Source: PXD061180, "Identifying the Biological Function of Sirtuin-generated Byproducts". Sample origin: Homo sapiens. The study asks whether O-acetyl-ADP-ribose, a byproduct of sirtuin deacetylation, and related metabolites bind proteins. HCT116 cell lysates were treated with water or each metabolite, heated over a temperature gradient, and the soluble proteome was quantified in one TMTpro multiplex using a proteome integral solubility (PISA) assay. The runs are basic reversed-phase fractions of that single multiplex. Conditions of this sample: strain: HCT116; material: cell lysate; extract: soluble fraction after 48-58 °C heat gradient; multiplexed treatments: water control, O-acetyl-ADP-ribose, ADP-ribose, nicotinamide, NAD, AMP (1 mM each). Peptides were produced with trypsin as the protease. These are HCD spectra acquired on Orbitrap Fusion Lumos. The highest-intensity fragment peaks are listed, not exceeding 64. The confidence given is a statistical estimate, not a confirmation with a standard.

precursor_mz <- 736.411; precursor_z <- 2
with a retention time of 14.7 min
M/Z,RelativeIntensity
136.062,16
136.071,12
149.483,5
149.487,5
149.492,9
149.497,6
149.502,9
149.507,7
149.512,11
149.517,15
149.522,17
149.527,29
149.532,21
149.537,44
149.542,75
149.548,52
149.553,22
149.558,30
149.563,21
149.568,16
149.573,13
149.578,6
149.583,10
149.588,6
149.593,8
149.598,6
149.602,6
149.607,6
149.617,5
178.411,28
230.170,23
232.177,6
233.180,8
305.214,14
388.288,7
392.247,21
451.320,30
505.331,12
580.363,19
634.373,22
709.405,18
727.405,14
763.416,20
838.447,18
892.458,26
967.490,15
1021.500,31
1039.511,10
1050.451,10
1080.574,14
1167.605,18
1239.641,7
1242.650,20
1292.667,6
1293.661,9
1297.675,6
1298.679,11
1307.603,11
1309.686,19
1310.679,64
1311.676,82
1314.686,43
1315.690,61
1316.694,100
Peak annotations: 451.320 = y1 +K(+304.21), 580.363 = y2 +E, 709.405 = y3 +E, 838.447 = y4 +E, 967.490 = y5 +E, 1080.574 = y6 +L, 392.247 = b1 +(+304.21)-S, 505.331 = b2 +L, 634.373 = b3 +E, 763.416 = b4 +E, 892.458 = b5 +E, 1021.500 = b6 +E, 727.405 = precursor-H2O(2+), 305.214 = intact tag
Likeliest peptide: (+304.21)-SLEEEEK(+304.21), good, 90% or (+304.21)-SIEEEEK(+304.21), speculative, 10%
Leucine and isoleucine cannot be told apart here.
Elemental formula: C51[13C]14H108N10[15N]4O23 | Share of listed intensity explained: 21% | Bonds covered: 6 of 6 | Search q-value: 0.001 | Precursor neutral mass: 1470.807 Da | Order not shown by the fragments: none